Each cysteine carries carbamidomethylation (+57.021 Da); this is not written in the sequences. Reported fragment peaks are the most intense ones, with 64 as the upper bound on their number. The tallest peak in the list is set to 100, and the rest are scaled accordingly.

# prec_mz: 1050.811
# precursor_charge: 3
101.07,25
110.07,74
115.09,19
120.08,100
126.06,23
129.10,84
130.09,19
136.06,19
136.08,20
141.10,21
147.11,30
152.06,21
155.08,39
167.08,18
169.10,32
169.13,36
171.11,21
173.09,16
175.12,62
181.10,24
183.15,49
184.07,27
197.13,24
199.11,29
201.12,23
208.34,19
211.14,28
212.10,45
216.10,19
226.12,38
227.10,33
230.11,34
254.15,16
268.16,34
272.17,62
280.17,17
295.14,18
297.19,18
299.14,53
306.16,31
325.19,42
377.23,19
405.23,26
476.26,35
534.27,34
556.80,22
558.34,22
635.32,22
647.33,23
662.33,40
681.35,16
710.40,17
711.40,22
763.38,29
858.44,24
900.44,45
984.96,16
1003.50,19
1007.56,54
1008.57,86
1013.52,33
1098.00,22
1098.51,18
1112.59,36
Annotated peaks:
175.12,y1 +R
306.16,y2 +M
635.32,y5 +SIE
763.38,y6 +Q
900.44,y7 +H
1013.52,y8 +I
1112.59,y9 +V
556.80,y9^2+
984.96,y16^2+
1098.00,y18^2+ +PE
169.10,b2-H3PO4
268.16,b3-H3PO4
405.23,b4-H3PO4
534.27,b5-H3PO4
662.33,b6-H3PO4
858.44,b8-H3PO4
325.19,int. QPV
101.07,imm(Q)
110.07,imm(H)
1098.51,y18^2+ isotope
Possible peptides:
1) S[+79.9663]VVHEQPVPEPEEEENEVIHQSIEMR (very strong)
Modifications: phosphorylation on S1 | Elemental formula: C130H205N36O51PS | Cleavages seen: 9 of 25 | Observed mass: 3149.411 Da | Order not fixed by the main ion series: S1-V8, P9-E10, P11-E17, S22-E24

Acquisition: Source species: Neurospora crassa. Sample details: strain: FGSC 2489; genotype: wild type; medium: Vogel's salts, pre-grown on 2% sucrose; treatment: glucomannodextrins; dose: 2 mM; time: 2 minute; extract: IMAC phosphopeptide enrichment. Spectra were acquired on Q Exactive.